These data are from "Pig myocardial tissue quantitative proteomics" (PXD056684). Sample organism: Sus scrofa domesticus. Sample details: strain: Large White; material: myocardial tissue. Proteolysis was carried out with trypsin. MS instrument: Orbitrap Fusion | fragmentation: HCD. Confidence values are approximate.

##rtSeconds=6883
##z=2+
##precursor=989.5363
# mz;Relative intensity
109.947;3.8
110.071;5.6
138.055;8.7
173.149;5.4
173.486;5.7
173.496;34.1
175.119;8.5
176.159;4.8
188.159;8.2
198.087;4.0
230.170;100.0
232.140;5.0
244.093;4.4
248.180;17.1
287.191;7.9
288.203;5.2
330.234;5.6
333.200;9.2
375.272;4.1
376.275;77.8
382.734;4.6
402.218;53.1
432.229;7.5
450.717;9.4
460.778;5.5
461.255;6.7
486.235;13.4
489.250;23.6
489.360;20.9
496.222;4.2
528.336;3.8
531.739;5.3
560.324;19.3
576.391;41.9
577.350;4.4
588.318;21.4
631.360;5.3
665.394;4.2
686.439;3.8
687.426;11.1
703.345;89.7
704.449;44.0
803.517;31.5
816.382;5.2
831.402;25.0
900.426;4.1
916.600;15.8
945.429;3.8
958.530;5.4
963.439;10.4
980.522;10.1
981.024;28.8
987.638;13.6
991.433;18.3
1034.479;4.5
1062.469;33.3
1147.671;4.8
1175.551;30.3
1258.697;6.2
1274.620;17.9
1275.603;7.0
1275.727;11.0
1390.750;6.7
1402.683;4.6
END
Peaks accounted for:
whole tag 230.170
int(DQ) 244.093
b1 287.191
y1 376.275
b2 402.218
a3 461.255
b3 489.250
y2 489.360
a4 560.324
y3 576.391
b4 588.318
y4-H2O 686.439
y4-NH3 687.426
b5 703.345
y4 704.449
y5 803.517
b6 831.402
y6 916.600
a7 963.439
prec-H2O++ 980.522
prec-NH3++ 981.024
y7 987.638
b7 991.433
a8 1034.479
b8 1062.469
y8 1147.671
b9 1175.551
y9-NH3 1258.697
b10 1274.620
y9 1275.727
y10 1390.750
b11 1402.683
Matches:
#1 (tmt)-GDSVDQC(cam)ALVQSIK(tmt) - 99%
Formula: C78[13C]8H146N20[15N]2O28S
Measured neutral mass: 1977.058 Da
Order not fixed by the main ion series: none